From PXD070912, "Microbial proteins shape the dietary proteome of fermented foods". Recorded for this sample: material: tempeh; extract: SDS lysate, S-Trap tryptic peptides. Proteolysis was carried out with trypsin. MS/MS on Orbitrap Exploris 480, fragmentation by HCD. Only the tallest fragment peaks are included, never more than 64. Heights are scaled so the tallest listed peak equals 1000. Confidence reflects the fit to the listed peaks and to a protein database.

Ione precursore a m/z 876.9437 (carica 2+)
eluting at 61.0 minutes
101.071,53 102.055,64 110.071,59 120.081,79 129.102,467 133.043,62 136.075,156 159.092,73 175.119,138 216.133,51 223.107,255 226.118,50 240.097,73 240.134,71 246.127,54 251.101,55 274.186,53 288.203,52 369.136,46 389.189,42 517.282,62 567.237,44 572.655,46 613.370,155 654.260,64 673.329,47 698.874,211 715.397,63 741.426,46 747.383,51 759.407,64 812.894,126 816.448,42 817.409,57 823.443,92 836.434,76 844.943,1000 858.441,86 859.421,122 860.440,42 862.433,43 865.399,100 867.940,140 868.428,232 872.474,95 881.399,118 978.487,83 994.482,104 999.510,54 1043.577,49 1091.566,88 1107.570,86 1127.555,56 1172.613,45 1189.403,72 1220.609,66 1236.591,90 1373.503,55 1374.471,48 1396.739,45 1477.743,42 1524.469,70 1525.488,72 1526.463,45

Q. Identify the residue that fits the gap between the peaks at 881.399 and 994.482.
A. The interval measures 113.083 and matches leucine or isoleucine (L/I), residue mass 113.084.

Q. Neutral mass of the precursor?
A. With 1.00728 as the proton mass, (m/z − 1.00728) × 2 = 1751.873 Da.

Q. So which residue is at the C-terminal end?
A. R = arginine.

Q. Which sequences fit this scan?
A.
1. KMEKELINLATM[Oxidation]C[Carbamidomethyl]R, highly likely

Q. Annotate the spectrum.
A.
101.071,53 [n/a] 102.055,64 [immonium E] 110.071,59 [n/a] 120.081,79 [n/a] 129.102,467 [n/a] 133.043,62 [immonium C(cam)] 136.075,156 [n/a] 159.092,73 [n/a] 175.119,138 [y1] 216.133,51 [n/a] 223.107,255 [n/a] 226.118,50 [n/a] 240.097,73 [n/a] 240.134,71 [n/a] 246.127,54 [n/a] 251.101,55 [n/a] 274.186,53 [n/a] 288.203,52 [n/a] 369.136,46 [n/a] 389.189,42 [b3] 517.282,62 [b4] 567.237,44 [n/a] 572.655,46 [n/a] 613.370,155 [n/a] 654.260,64 [y5] 673.329,47 [n/a] 698.874,211 [n/a] 715.397,63 [n/a] 741.426,46 [n/a] 747.383,51 [y12²⁺] 759.407,64 [b6] 812.894,126 [y13²⁺] 816.448,42 [n/a] 817.409,57 [n/a] 823.443,92 [n/a] 836.434,76 [n/a] 844.943,1000 [p-CH4SO²⁺] 858.441,86 [n/a] 859.421,122 [n/a] 860.440,42 [n/a] 862.433,43 [n/a] 865.399,100 [n/a] 867.940,140 [p-H2O²⁺] 868.428,232 [p-NH3²⁺] 872.474,95 [b7] 881.399,118 [y7] 978.487,83 [n/a] 994.482,104 [y8] 999.510,54 [n/a] 1043.577,49 [n/a] 1091.566,88 [n/a] 1107.570,86 [y9] 1127.555,56 [n/a] 1172.613,45 [y10-CH4SO] 1189.403,72 [n/a] 1220.609,66 [n/a] 1236.591,90 [y10] 1373.503,55 [n/a] 1374.471,48 [n/a] 1396.739,45 [n/a] 1477.743,42 [n/a] 1524.469,70 [n/a] 1525.488,72 [n/a] 1526.463,45 [n/a]

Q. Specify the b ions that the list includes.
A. b3, b4, b6 and b7.

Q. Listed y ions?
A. y1, y5, y7, y8, y9, y10, y12 and y13.

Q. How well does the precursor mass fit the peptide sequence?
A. The theoretical m/z is 876.9439, which gives an error of -0.2 ppm.